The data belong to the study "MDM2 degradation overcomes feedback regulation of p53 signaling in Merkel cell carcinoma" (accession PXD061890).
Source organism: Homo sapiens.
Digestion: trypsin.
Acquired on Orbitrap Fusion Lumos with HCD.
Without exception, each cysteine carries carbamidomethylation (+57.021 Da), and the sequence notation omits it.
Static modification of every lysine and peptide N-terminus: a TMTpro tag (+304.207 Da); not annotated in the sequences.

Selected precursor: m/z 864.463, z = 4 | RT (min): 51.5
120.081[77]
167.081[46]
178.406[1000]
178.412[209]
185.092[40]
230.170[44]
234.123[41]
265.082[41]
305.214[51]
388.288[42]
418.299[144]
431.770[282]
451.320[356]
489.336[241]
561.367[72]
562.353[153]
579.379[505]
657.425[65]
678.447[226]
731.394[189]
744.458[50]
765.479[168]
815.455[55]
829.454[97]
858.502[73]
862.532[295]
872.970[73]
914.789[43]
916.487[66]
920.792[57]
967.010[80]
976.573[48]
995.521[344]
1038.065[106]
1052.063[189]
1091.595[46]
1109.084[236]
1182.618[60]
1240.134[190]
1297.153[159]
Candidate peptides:
#1 LAPASNMTSQRPVSSTGINFDNPSVQK [0.99]
Formula: C136[13C]14H246N38[15N]4O48S
Theoretical neutral mass: 3453.8171 Da
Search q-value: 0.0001
Protein match: Nuclear receptor coactivator 5 (NCOA5, Q9HCD5)
Protein's organism: Homo sapiens
Neutral mass: 3453.823 Da
Peak assignments:
120.081  F immonium
167.081  internal PS-H2O
185.092  internal PS
305.214  tag ion
418.299  b1
431.770  y5(2+)
451.320  y1
489.336  b2
561.367  y2-H2O
562.353  y2-NH3
579.379  y2
657.425  b4
678.447  y3
731.394  b11(2+)
744.458  b5
765.479  y4
829.454  b13(2+)
858.502  b6
862.532  y5
872.970  b14(2+)
916.487  b15(2+)
967.010  b16(2+)
976.573  y6
995.521  b17(2+)
1052.063  b18(2+)
1091.595  y7
1109.084  b19(2+)
1182.618  b20(2+)
1240.134  b21(2+)
1297.153  b22(2+)